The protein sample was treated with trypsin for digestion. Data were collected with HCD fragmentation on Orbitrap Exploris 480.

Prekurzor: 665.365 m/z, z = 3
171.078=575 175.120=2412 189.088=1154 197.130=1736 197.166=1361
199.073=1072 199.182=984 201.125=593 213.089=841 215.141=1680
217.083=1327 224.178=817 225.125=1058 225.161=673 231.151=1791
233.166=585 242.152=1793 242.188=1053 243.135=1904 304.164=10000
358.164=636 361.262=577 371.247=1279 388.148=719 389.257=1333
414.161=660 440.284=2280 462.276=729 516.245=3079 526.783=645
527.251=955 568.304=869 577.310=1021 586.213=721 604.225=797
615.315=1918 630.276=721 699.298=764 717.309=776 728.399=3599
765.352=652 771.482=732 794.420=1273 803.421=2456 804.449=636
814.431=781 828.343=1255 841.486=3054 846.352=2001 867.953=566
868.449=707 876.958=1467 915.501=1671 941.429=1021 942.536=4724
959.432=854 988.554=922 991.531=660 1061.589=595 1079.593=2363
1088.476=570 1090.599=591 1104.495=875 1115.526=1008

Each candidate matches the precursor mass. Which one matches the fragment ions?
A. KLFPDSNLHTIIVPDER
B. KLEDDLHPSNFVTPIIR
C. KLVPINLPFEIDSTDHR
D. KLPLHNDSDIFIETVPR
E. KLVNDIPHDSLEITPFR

The answer is A, KLFPDSNLHTIIVPDER. In terms of matched b and y ions, the counts are 15 for A, 3 for B, 3 for C, 4 for D and 3 for E.

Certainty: 0.99
Interpreted peaks: 175.120 (y1); 197.130 (int(VP)); 213.089 (int(PD)); 215.141 (int(TI)); 224.178 (b2-H2O); 225.161 (b2-NH3); 242.188 (b2); 304.164 (y2); 361.262 (a3); 371.247 (b3-H2O); 389.257 (b3); 516.245 (y4); 526.783 (b9 2+); 527.251 (int(PDSNL)); 568.304 (b10-H2O 2+); 577.310 (b10 2+); 615.315 (y5); 728.399 (y6); 794.420 (y14-H2O 2+); 803.421 (y14 2+); 841.486 (y7); 867.953 (y15-H2O 2+); 868.449 (y15-NH3 2+); 876.958 (y15 2+); 915.501 (b8); 942.536 (y8); 1061.589 (y9-H2O); 1079.593 (y9)